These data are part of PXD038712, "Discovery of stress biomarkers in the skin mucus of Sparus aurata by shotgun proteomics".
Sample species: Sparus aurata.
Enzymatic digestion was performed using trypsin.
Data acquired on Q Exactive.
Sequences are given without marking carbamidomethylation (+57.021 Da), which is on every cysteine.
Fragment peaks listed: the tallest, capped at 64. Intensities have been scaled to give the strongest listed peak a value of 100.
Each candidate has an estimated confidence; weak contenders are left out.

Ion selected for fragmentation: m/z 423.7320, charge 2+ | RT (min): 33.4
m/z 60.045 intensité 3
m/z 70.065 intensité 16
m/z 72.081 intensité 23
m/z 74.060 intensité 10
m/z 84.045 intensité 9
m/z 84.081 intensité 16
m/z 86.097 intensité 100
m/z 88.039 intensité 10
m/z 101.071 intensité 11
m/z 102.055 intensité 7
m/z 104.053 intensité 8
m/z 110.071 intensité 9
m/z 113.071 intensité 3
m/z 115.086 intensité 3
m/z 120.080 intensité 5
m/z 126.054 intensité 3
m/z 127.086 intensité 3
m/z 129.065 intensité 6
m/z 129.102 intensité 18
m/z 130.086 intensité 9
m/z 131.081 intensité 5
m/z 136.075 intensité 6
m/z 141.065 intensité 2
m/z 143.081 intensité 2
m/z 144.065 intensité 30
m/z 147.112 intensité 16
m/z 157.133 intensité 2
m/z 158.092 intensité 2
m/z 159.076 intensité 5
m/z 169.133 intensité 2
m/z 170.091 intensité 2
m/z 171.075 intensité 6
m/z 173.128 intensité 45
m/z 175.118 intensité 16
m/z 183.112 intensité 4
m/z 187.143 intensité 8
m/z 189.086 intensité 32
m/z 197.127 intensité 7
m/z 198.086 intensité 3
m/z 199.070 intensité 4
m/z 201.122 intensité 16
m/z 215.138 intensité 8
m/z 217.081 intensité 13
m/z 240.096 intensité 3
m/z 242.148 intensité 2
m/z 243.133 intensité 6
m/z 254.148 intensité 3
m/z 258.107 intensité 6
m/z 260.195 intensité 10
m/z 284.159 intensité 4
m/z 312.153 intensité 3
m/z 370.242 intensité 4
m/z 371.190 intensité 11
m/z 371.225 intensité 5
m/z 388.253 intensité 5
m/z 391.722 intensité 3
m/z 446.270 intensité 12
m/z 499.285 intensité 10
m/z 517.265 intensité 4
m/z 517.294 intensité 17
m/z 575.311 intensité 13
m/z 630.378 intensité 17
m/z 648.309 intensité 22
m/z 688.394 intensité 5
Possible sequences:
1. DTIEQLK	50%
2. DTLEQLK	50%
The I/L forms fit the peaks equally well.
What each peak is (top candidate): 86.10 (imm(L/I)), 189.09 (a2), 129.10 (y1-H2O), 630.38 (y5), 517.29 (y4), 84.08 (imm(K-NH3)), 147.11 (y1), 217.08 (b2), 101.07 (imm(Q)), 371.19 (int IEQ), 260.20 (y2), 88.04 (a1), 74.06 (imm(T)), 499.29 (y4-H2O), 84.05 (imm(E-H2O)), 130.09 (y1-NH3), 102.06 (imm(E)), 371.23 (y3-NH3), 388.25 (y3), 199.07 (b2-H2O), 370.24 (y3-H2O), 312.15 (b3-H2O)